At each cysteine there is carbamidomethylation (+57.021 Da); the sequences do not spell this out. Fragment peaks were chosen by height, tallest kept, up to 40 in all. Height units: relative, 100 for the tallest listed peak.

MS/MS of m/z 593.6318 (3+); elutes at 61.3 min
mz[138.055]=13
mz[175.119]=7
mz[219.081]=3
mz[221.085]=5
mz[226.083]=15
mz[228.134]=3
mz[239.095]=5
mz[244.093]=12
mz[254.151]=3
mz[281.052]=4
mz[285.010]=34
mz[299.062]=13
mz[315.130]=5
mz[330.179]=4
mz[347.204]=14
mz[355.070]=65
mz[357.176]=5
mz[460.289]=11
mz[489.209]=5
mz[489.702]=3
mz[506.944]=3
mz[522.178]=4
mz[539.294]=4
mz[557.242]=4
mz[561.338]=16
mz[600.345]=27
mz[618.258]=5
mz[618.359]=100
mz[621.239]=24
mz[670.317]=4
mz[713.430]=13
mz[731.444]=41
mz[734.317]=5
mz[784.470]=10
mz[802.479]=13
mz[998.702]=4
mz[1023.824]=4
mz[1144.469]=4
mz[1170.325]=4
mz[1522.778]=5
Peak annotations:
* 175.119 = y1
* 347.204 = y3
* 460.289 = y4
* 561.338 = y5
* 618.359 = y6
* 731.444 = y7
* 802.479 = y8
* 219.081 = b2
* 621.239 = b6
* 734.317 = b7
* 330.179 = y3-NH3
* 600.345 = y6-H2O
* 713.430 = y7-H2O
* 784.470 = y8-H2O
* 557.242 = b6-CH4SO
* 226.083 = int(NE-H2O)
* 228.134 = int(LN)
* 244.093 = int(NE)
* 315.130 = int(NEA)
* 357.176 = int(LNE)
Peptide: AM[Oxidation]GMDVLNEAIGTLTAR (0.90); else AMGM[Oxidation]DVLNEAIGTLTAR (0.10)
Same sequence; the site is what is uncertain.
Modified residues: oxidation on M2
Precursor mass error: +1.9 ppm
Backbone bonds with an ion: 10 of 16
Protein match: Amyloid-beta A4 precursor protein-binding family B member 3 (APBB3, O95704)

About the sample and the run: Sample origin: Homo sapiens. The digest was prepared with trypsin. Precursor fragmentation: HCD.